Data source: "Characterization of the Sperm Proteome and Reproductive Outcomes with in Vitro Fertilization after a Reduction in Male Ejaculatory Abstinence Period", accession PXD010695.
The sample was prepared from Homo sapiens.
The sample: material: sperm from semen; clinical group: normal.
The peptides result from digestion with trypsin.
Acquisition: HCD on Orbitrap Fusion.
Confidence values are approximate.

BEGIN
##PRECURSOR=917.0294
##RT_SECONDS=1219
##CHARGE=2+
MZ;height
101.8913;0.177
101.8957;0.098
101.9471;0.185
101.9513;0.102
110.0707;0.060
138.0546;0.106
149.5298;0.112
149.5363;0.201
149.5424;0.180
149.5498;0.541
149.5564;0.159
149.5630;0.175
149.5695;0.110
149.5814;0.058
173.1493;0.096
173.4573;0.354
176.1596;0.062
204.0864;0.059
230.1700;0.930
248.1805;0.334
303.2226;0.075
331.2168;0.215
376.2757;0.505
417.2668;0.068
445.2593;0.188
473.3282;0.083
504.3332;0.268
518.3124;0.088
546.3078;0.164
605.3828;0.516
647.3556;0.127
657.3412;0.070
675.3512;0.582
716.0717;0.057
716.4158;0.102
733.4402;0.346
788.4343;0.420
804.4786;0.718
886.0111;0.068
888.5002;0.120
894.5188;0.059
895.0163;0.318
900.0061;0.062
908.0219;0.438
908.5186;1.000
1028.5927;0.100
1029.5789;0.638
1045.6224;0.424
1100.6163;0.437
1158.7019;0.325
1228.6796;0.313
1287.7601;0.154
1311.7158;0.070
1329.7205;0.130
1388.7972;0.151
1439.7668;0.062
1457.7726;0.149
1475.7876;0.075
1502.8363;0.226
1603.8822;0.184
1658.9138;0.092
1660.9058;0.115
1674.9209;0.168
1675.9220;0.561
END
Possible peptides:
- [TMT6plex]-TNTELQIAQTQK[TMT6plex], probability 0.99
Modified residues: a TMT 6/10/11-plex tag on the N-terminus and a TMT 6/10/11-plex tag on K12
Monoisotopic mass: 1832.0409 Da
Bond coverage: 10 of 11
From protein: Dynein regulatory complex protein 9 (IQCG, Q9H095)
Species: Homo sapiens
Precursor neutral mass: 1832.044 Da
Annotated peaks:
  376.2757 y1
  504.3332 y2
  605.3828 y3
  733.4402 y4
  804.4786 y5
  1045.6224 y7
  1158.7019 y8
  1287.7601 y9
  1388.7972 y10
  1502.8363 y11
  331.2168 b1
  445.2593 b2
  546.3078 b3
  675.3512 b4
  788.4343 b5
  1029.5789 b7
  1100.6163 b8
  1228.6796 b9
  1329.7205 b10
  1457.7726 b11
  716.4158 y4-NH3
  1028.5927 y7-NH3
  657.3412 b4-H2O
  1311.7158 b10-H2O
  1439.7668 b11-H2O
  303.2226 a1
  417.2668 a2
  518.3124 a3
  647.3556 a4
  908.0219 precursor-H2O^2+
  908.5186 precursor-NH3^2+
  230.1700 intact tag